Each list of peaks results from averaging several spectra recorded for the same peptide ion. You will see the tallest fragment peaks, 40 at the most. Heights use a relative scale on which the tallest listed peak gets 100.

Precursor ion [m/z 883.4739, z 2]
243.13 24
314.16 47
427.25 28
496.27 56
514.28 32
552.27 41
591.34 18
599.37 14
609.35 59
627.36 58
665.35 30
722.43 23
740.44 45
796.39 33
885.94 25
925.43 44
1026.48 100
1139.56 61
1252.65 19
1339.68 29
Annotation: 552.27 y4; 665.35 y5 +L; 796.39 y6 +M; 925.43 y7 +E; 1026.48 y8 +T; 1139.56 y9 +I; 1252.65 y10 +L; 1339.68 y11 +S; 243.13 b2 +EL; 314.16 b3 +A; 427.25 b4 +L; 514.28 b5 +S; 627.36 b6 +L; 740.44 b7 +I; 496.27 b5-H2O; 609.35 b6-H2O; 722.43 b7-H2O; 599.37 a6
Match: ELALSLITEMLNYQK
How sure: 99%
Modified residues: none
Theoretical neutral mass: 1764.9332 Da
Matched intensity: 94%
Cleavages seen: 10 of 14
Residues the ladder does not order: E1-L2, N12-K15

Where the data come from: Sampled organism(s): Zea mays. Frag. method: CID.